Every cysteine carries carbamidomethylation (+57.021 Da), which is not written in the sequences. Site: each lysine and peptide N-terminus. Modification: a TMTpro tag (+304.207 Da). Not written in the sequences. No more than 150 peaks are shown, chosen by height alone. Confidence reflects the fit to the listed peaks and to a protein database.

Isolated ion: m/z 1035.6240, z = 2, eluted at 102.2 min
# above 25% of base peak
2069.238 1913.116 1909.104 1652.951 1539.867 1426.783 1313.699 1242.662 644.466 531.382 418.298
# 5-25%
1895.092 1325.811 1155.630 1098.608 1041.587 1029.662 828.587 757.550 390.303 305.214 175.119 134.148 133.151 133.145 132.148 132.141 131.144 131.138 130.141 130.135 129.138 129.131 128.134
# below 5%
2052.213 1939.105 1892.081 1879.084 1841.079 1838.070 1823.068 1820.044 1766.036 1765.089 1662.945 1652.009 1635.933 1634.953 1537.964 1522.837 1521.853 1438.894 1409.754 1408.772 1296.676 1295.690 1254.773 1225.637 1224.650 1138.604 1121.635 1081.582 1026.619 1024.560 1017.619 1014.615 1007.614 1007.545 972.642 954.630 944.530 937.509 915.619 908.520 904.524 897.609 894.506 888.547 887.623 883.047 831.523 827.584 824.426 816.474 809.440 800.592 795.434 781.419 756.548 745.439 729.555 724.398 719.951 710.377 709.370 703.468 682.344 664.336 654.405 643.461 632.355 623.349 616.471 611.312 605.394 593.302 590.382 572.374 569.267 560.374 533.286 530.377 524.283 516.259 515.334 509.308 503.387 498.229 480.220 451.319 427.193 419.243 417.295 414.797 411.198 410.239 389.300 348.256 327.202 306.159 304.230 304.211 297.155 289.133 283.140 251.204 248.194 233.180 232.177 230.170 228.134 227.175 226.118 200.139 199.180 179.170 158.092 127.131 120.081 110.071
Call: LIILASGGPQALVNIMR
Probability correct: 99%
Elemental formula: C87[13C]7H165N23[15N]2O24S; Matched intensity: 69%; Source protein: Catenin beta-1 (Ctnnb1, Q9WU82); Location: 313-329; Organism: Rattus norvegicus; Neutral mass: 2069.233 Da; Residues the ladder does not order: none
Peaks accounted for: {"175.12": "y1", "306.16": "y2", "419.24": "y3", "533.29": "y4", "632.36": "y5", "745.44": "y6", "816.47": "y7", "944.53": "y8", "1041.59": "y9", "1098.61": "y10", "1155.63": "y11", "1242.66": "y12", "1313.70": "y13", "1426.78": "y14", "1539.87": "y15", "1652.95": "y16", "418.30": "b1", "531.38": "b2", "644.47": "b3", "757.55": "b4", "828.59": "b5", "915.62": "b6", "972.64": "b7", "1029.66": "b8", "1254.77": "b10", "1325.81": "b11", "1438.89": "b12", "1537.96": "b13", "1652.01": "b14", "1765.09": "b15", "158.09": "y1-NH3", "289.13": "y2-NH3", "516.26": "y4-NH3", "1024.56": "y9-NH3", "1081.58": "y10-NH3", "1138.60": "y11-NH3", "1224.65": "y12-H2O", "1225.64": "y12-NH3", "1295.69": "y13-H2O", "1296.68": "y13-NH3", "1408.77": "y14-H2O", "1409.75": "y14-NH3", "1521.85": "y15-H2O", "1522.84": "y15-NH3", "1635.93": "y16-NH3", "897.61": "b6-H2O", "954.63": "b7-H2O", "390.30": "a1", "503.39": "a2", "616.47": "a3", "729.56": "a4", "800.59": "a5", "887.62": "a6", "1026.62": "precursor-H2O++", "199.18": "internal-II-CO", "200.14": "internal-NI-CO", "226.12": "internal-PQ", "227.18": "internal-II", "228.13": "internal-NI", "283.14": "internal-GPQ", "297.16": "internal-PQA", "327.20": "internal-LVN", "410.24": "internal-PQAL", "509.31": "internal-PQALV", "623.35": "internal-PQALVN", "305.21": "whole tag", "127.13": "tag reporter", "128.13": "tag reporter", "129.13": "tag reporter", "129.14": "tag reporter", "130.14": "tag reporter", "130.14": "tag reporter", "131.14": "tag reporter", "131.14": "tag reporter", "132.14": "tag reporter", "132.15": "tag reporter", "133.15": "tag reporter", "133.15": "tag reporter", "134.15": "tag reporter"}

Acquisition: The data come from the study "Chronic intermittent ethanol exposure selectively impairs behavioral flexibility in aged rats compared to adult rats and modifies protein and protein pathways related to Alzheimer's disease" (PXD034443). Sample species: Rattus norvegicus. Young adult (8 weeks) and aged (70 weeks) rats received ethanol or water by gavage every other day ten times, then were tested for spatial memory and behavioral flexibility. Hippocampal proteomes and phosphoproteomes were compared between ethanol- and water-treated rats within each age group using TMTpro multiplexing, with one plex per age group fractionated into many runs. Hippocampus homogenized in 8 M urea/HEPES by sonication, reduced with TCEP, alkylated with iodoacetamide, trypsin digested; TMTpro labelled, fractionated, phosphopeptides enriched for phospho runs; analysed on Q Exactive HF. The sample: material: hippocampus; time: aged (70 weeks old at start); tmt mix: ethanol gavage and water gavage rats; fraction: 11. Digestion of the proteins employed trypsin. Instrument = Q Exactive HF.